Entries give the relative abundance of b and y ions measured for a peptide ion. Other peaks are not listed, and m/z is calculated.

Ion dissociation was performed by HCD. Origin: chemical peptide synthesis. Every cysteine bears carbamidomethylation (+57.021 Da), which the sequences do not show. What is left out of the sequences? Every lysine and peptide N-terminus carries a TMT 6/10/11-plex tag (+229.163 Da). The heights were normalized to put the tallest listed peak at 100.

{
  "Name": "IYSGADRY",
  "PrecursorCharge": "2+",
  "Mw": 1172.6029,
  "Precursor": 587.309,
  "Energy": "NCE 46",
  "mz": [343.254, 338.182, 650.371, 668.300, 593.350, 506.318, 836.435, 182.081, 721.408, 831.363, 581.268, 524.246, 453.209, 496.772],
  "height": [100, 94, 87, 61, 47, 41, 41, 18, 18, 17, 9, 4, 3, 3],
  "label": ["b1", "y2", "b4", "y6", "b3", "b2", "b6", "y1", "b5", "y7", "y5", "y4", "y3", "b7++"]
}

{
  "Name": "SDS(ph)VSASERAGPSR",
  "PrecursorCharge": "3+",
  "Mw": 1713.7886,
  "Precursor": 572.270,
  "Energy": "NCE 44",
  "mz": [175.119, 487.262, 432.229, 416.225, 322.185, 317.202, 509.257, 558.791, 359.204, 465.741, 262.151, 386.707, 430.223],
  "height": [100, 66, 54, 53, 25, 20, 17, 14, 13, 12, 7, 7, 7],
  "label": ["y1", "y5", "b2", "y4", "y6++", "b1", "y10++", "y11++", "y3", "y9++", "y2", "y7++", "y8++"]
}

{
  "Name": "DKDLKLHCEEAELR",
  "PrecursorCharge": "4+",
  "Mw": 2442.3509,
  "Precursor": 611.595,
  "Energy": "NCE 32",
  "mz": [719.392, 288.203, 409.245, 652.699, 676.378, 757.403, 813.945, 513.327, 175.119, 757.087, 609.685, 906.399, 700.394, 467.641, 542.966, 566.671, 345.197, 488.283, 522.232, 617.325, 644.416, 1043.458, 429.946, 769.487, 700.958, 465.787, 817.482, 1078.585],
  "height": [100, 57, 31, 22, 22, 21, 21, 20, 16, 16, 11, 11, 8, 7, 6, 6, 5, 5, 5, 5, 5, 5, 4, 4, 3, 2, 2, 2],
  "label": ["b12+++", "y2", "b3++", "b10+++", "b11+++", "y10++", "y11++", "b7+++", "y1", "b13+++", "b9+++", "y7", "y13+++", "b6+++", "y11+++", "b8+++", "b1", "y4", "y8++", "y5", "b5++", "y8", "b5+++", "b7++", "b6++", "b4++", "b3", "b12++"]
}

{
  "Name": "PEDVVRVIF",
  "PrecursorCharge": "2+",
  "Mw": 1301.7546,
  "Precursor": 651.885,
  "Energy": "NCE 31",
  "mz": [732.477, 571.292, 569.345, 463.269, 670.361, 512.803, 847.504, 769.429, 456.266, 166.086, 976.546, 279.170],
  "height": [100, 99, 89, 57, 44, 33, 20, 18, 15, 13, 12, 10],
  "label": ["y6", "b3", "b8++", "b6++", "b4", "b7++", "y7", "b5", "b2", "y1", "y8", "y2"]
}

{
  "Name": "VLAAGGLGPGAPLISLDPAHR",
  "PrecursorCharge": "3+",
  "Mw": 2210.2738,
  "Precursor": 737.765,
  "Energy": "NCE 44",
  "mz": [480.268, 698.440, 868.545, 513.360, 175.119, 329.239, 442.323, 811.524, 641.418, 584.397, 795.411, 1118.632, 908.495, 1022.620, 312.178, 1021.579, 595.295, 1093.657, 383.215, 708.379],
  "height": [100, 60, 35, 25, 19, 19, 19, 18, 16, 15, 9, 9, 7, 4, 3, 3, 2, 2, 1, 1],
  "label": ["y4", "b6", "b8", "b3", "y1", "b1", "b2", "b7", "b5", "b4", "y7", "y10", "y8", "b10", "y2", "y9", "y5", "b11", "y3", "y6"]
}

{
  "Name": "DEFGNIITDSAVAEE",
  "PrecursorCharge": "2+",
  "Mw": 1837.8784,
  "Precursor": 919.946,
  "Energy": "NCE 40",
  "mz": [792.373, 905.457, 1018.541, 474.240, 678.330, 621.308, 345.197, 148.060, 1234.615, 277.103, 1119.588, 1321.647, 348.140],
  "height": [100, 59, 16, 13, 12, 11, 8, 6, 4, 2, 2, 2, 1],
  "label": ["b5", "b6", "b7", "b2", "b4", "b3", "b1", "y1", "b9", "y2", "b8", "b10", "y3"]
}

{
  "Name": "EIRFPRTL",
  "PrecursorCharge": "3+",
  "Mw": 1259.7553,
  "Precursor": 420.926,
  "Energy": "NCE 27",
  "mz": [451.782, 359.213, 314.703, 395.240, 486.303, 633.372],
  "height": [100, 60, 20, 20, 20, 10],
  "label": ["y7++", "b1", "b3++", "y6++", "y4", "y5"]
}